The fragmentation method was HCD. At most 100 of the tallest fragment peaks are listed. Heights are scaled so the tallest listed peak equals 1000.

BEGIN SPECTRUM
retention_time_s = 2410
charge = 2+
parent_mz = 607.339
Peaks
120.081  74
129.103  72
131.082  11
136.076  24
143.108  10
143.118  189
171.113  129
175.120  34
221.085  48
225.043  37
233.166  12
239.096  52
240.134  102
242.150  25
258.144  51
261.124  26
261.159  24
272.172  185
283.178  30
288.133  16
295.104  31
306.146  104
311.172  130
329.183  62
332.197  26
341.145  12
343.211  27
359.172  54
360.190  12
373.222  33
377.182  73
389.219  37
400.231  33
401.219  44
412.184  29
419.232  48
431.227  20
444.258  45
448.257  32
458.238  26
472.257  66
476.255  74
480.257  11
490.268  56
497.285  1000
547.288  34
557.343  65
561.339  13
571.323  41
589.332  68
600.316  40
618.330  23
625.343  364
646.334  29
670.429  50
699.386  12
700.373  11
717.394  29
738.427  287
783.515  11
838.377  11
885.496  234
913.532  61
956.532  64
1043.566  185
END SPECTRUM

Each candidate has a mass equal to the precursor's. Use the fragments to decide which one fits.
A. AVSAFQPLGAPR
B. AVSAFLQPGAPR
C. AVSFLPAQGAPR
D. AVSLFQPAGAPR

Best fit: B

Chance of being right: 0.99
Annotation:
  120.081 imm(F)
  143.118 a2
  171.113 b2
  175.120 y1
  233.166 int(FL-CO)
  240.134 b3-H2O
  242.150 int(LQ)
  258.144 b3
  261.159 int(FL)
  272.172 y2
  288.133 int(SAF-H2O)
  306.146 int(SAF)
  311.172 b4-H2O
  329.183 b4
  332.197 int(AFL)
  343.211 y3
  389.219 int(FLQ)
  400.231 y4
  419.232 int(SAFL)
  448.257 a5
  458.238 b5-H2O
  476.255 b5
  480.257 y5-NH3
  497.285 y5
  561.339 a6
  571.323 b6-H2O
  589.332 b6
  625.343 y6
  699.386 b7-H2O
  700.373 b7-NH3
  717.394 b7
  738.427 y7
  885.496 y8
  956.532 y9
  1043.566 y10